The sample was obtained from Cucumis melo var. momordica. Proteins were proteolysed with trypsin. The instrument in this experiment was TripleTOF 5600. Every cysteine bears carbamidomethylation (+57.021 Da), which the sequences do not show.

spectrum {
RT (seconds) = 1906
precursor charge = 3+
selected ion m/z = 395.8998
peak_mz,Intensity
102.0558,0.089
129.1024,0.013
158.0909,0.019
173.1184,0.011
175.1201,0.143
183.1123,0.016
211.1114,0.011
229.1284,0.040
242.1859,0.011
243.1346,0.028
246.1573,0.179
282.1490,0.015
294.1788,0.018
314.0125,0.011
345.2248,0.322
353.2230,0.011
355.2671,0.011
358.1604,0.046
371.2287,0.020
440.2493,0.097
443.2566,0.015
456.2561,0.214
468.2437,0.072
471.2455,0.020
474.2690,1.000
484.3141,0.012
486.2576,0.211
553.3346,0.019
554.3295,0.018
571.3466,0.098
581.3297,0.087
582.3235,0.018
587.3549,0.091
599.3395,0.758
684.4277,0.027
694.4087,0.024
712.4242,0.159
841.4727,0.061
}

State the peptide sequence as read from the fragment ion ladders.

The precursor has m/z 395.8998 and charge 3+, which gives a neutral mass of 1184.678 Da.

y series, read from the C-terminus, starting from water plus a proton (19.018):
y1 175.1201: +156.1023 = R
y2 246.1573: +71.0372 = A
y3 345.2248: +99.0675 = V
y4 474.2690: +129.0442 = E
y5 587.3549: +113.0859 = L/I
End of the y ladder to MH+: 598.33 = residues not identified by this step

The b series is read from the N-terminus and starts from a proton (1.007):
b2 242.1859: +241.1786 = a gap consistent with K + L/I
b3 371.2287: +129.0428 = E
b4 486.2576: +115.0289 = D
b5 599.3395: +113.0819 = L/I
b6 712.4242: +113.0847 = L/I
b7 841.4727: +129.0485 = E
Difference between MH+ less water and the last b ion: 326.20 = residues not identified by this step

These singly charged ions give only part of the sequence: {241.1786}EDLLEVAR. L is written for L/I.

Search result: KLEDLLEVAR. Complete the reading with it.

- KL: calculated 241.179, observed 241.1786
Peptide mass: 1184.676 Da (calculated).

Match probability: 0.99
Ions assigned:
102.0558 → E immonium
158.0909 → y1-NH3
173.1184 → y3++
175.1201 → y1
229.1284 → y2-NH3
242.1859 → b2
243.1346 → int. LE
246.1573 → y2
294.1788 → y5++
345.2248 → y3
353.2230 → b3-H2O
358.1604 → int. LED
371.2287 → b3
456.2561 → y4-H2O
468.2437 → b4-H2O
471.2455 → int. LEDL
474.2690 → y4
486.2576 → b4
571.3466 → a5
581.3297 → b5-H2O
582.3235 → b5-NH3
587.3549 → y5
599.3395 → b5
684.4277 → a6
694.4087 → b6-H2O
712.4242 → b6
841.4727 → b7